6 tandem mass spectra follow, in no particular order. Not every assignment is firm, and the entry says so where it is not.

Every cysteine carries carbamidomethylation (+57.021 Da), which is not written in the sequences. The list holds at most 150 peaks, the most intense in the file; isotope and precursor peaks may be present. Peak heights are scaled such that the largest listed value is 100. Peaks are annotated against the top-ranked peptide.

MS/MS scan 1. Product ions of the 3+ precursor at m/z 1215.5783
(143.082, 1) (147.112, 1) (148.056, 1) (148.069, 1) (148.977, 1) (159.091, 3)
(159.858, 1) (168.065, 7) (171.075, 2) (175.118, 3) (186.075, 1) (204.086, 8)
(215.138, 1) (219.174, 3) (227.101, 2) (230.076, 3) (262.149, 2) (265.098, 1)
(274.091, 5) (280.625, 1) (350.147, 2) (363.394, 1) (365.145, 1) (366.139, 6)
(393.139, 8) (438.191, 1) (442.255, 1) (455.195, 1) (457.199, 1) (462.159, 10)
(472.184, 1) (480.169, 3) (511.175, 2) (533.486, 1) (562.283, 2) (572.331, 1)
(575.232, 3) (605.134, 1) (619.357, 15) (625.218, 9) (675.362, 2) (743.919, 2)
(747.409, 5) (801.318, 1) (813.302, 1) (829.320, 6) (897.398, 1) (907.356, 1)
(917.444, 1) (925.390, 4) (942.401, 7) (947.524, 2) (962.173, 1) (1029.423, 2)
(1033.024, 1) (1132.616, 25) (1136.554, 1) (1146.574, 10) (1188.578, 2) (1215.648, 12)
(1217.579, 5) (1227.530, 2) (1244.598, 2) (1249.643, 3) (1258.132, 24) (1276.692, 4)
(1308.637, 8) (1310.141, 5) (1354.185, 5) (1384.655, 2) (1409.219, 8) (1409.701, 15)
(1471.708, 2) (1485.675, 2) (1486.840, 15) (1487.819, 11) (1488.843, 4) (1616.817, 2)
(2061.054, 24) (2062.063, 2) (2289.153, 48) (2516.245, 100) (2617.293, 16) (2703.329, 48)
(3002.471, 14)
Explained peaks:
  175.12 y1+ +R
  262.15 y2+ +S
  619.36 y5+ +PFI
  747.41 y6+ +Q
  947.52 y8+ +SI
  1132.62 y10+ +GQ
  2061.05 y18+
  2289.15 y20+ +PM
  1258.13 y22++ +PE
  1308.64 y23++ +T
  2703.33 y24+ +S
  3002.47 y26+ +WL
  230.08 b2+ +ND
  393.14 b3+ +Y
  480.17 b4+ +S
  829.32 b6+ +YW
  942.40 b7+ +L
  1029.42 b8+ +S
  1227.53 b10+ +TP
  1136.55 y20-NH3++
  462.16 b4-H2O+
  625.22 b5-H2O+
  365.15 a3+
  801.32 a6+
  227.10 int. PE
  350.15 int. YW
  455.20 int. PEPM
  159.09 Imm-W
  2062.06 y18+ 13C
ID: NDYSYWLSTPEPMPMSM[+15.9949]QPLKGQSIQPFISR (prob. 60%); NDYSYWLSTPEPMPMSMQP[+15.9949]LKGQSIQPFISR (prob. 20%); NDYSYWLSTPEPMPM[+15.9949]SMQPLKGQSIQPFISR (prob. 15%)
The doubt is over which residue is modified.

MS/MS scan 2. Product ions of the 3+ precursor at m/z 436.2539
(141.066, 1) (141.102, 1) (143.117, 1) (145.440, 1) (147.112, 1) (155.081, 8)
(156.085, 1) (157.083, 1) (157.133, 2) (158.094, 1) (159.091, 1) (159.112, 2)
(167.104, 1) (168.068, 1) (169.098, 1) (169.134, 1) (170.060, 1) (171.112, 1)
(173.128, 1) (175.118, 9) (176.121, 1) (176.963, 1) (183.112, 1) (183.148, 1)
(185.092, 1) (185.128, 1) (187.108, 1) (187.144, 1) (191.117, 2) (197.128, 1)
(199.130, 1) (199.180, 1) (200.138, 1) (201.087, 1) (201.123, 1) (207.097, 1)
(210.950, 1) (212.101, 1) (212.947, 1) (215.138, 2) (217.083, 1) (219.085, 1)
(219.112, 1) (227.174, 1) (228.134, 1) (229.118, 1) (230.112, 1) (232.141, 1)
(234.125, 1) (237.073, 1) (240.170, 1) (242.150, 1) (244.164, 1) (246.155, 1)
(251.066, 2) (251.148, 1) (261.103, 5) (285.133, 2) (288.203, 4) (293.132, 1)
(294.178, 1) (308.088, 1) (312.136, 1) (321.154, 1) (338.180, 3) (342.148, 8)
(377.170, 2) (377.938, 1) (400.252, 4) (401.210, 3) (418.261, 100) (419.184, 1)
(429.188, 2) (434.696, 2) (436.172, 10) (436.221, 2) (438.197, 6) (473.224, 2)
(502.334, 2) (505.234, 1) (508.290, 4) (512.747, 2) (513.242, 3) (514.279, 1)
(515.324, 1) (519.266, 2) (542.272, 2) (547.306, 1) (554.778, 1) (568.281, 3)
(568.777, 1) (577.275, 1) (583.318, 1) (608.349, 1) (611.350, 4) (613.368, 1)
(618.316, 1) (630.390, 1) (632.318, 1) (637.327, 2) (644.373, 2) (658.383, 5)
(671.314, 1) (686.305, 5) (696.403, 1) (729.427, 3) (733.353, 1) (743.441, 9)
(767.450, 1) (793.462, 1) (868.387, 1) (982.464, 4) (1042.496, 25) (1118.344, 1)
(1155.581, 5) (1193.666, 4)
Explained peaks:
  175.12 y1+ +R
  401.21 y3+ +PE
  611.35 y5+ +PL
  1193.67 y10+
  215.14 b2+ +IT
  696.40 b6+
  158.09 y1-NH3+
  197.13 b2-H2O+
  187.14 a2+
  176.12 y1+ 13C
ID: ITLRPDPLPER (prob. 45%)

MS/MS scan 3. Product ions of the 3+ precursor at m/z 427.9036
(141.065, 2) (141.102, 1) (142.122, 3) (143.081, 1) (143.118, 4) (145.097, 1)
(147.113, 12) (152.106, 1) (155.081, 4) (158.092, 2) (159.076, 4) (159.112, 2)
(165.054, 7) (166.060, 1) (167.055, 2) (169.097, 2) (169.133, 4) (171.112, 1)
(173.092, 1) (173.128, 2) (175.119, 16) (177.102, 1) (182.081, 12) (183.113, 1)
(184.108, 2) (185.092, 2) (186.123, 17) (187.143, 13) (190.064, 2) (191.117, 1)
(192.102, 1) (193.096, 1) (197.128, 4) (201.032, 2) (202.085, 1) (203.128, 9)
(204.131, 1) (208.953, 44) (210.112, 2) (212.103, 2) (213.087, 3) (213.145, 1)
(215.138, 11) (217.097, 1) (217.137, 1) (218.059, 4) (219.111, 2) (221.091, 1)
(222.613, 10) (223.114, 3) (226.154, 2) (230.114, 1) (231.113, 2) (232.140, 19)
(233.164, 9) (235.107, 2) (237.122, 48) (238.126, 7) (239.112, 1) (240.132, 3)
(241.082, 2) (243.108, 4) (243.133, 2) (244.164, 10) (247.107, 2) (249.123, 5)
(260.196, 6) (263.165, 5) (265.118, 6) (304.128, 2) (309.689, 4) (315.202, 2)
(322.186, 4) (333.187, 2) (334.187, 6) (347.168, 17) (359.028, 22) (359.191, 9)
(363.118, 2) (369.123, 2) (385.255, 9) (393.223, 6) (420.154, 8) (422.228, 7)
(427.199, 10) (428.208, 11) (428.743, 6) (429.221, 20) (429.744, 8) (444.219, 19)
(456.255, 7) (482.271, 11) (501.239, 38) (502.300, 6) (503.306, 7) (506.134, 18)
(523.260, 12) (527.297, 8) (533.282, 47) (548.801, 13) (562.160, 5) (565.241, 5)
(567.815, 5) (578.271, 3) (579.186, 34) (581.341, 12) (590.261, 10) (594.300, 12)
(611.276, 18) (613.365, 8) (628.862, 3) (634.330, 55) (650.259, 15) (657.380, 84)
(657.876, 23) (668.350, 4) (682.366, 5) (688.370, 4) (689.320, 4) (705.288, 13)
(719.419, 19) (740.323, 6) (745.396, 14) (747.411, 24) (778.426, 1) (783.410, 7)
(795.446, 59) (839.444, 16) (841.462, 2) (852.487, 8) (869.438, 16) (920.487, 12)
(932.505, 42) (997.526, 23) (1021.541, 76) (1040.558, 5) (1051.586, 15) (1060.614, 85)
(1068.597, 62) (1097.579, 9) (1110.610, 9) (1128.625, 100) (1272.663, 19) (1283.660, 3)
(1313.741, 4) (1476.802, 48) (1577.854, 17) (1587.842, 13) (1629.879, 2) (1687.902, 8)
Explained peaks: nothing assigned
ID: no reliable match

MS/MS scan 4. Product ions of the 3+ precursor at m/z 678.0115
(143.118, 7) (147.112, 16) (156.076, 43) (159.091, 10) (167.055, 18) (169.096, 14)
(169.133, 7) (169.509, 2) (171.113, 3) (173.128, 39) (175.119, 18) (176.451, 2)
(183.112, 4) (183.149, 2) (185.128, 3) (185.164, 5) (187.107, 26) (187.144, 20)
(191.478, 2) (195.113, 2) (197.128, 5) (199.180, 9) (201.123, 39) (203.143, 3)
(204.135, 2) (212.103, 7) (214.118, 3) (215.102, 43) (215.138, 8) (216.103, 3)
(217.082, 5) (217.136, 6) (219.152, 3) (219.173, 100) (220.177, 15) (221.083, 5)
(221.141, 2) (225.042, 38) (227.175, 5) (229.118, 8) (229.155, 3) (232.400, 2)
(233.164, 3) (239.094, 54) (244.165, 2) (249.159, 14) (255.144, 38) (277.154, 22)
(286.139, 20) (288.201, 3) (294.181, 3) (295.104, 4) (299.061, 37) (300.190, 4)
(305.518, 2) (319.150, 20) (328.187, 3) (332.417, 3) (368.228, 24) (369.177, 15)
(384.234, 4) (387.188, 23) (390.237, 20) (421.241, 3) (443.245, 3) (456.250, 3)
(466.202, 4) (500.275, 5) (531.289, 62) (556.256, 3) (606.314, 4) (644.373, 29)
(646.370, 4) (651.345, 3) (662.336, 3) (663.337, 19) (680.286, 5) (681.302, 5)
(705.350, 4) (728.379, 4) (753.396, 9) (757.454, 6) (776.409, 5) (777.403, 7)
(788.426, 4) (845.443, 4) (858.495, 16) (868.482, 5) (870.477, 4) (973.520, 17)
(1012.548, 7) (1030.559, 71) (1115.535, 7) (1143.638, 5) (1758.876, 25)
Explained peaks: nothing assigned
ID: no reliable match

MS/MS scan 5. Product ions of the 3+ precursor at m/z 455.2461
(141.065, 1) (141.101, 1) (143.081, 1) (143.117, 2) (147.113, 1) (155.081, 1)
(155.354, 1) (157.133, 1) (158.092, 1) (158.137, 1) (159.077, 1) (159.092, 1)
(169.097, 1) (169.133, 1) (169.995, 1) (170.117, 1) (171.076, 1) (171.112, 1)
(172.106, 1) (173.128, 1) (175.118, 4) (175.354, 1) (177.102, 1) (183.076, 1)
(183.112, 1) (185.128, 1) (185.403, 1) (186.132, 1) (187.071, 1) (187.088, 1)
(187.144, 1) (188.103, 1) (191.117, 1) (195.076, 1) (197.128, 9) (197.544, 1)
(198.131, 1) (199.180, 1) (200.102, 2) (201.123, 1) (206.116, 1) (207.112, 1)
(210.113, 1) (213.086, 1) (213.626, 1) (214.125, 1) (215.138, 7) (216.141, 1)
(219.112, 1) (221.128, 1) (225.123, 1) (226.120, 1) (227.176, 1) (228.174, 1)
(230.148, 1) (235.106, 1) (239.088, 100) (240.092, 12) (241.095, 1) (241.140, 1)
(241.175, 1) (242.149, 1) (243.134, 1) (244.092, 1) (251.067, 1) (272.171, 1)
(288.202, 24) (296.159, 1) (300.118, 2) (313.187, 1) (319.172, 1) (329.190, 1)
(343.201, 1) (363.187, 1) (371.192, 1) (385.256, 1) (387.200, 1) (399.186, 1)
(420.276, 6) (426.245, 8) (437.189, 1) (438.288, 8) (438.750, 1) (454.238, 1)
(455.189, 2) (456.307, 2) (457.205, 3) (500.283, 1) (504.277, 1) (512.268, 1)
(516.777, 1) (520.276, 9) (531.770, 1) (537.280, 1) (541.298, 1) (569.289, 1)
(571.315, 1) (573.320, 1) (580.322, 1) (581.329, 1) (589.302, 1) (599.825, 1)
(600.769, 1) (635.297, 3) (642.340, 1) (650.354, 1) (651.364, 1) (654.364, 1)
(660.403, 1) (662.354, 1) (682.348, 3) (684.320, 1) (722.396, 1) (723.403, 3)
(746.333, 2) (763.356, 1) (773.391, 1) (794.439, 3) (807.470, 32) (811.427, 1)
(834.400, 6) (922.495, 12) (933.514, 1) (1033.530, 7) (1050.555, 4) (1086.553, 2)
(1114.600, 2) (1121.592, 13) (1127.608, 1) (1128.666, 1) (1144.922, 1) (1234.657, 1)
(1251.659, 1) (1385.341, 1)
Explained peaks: nothing assigned
ID: no confident match

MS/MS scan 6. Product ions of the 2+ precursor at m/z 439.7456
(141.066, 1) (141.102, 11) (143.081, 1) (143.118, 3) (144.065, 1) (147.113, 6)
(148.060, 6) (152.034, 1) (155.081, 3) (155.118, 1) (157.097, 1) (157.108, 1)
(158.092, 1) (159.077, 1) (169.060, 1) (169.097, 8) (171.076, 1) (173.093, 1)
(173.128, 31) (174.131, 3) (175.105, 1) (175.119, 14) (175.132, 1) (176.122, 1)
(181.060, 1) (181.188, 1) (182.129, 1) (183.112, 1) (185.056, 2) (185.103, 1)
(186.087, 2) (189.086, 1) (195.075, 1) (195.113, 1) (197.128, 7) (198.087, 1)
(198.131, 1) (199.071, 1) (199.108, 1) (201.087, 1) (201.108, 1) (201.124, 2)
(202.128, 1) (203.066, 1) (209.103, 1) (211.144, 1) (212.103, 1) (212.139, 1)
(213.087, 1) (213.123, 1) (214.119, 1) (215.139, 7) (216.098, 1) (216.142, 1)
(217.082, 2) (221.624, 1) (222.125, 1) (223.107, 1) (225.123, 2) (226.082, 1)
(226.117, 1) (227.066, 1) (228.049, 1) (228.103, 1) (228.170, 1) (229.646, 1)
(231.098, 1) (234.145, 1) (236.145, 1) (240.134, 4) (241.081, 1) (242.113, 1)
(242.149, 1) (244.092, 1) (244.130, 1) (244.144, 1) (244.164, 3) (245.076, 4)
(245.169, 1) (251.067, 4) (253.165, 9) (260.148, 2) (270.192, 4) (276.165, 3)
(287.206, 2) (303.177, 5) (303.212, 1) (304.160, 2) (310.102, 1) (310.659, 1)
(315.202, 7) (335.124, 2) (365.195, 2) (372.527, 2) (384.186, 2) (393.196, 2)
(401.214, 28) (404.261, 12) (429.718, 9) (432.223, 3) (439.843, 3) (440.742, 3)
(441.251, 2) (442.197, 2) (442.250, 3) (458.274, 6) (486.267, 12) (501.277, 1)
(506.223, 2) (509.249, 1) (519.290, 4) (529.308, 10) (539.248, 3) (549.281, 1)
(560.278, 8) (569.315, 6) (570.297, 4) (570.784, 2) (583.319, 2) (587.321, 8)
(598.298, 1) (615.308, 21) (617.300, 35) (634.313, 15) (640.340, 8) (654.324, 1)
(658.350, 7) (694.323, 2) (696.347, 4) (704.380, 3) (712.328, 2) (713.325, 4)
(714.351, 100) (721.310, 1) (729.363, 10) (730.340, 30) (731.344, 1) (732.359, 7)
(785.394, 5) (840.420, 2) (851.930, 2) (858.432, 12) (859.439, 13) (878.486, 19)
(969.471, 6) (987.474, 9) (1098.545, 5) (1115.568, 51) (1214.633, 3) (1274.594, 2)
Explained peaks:
  175.12 y1+ +R
  303.18 y2+ +Q
  276.17 b2+ +FK
  404.26 b3+ +K
  519.29 b4+ +D
  260.15 b4++
  704.38 b6+ +GQ
  157.11 y1-H2O+
  158.09 y1-NH3+
  501.28 b4-H2O+
  878.49 p+
  176.12 y1+ 13C
ID: FKKDGQR (prob. 35%)

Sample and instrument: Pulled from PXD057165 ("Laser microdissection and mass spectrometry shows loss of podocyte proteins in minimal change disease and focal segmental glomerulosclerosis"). The biological source of the sample is Homo sapiens. Proteolysis was carried out with trypsin. Run on Q Exactive.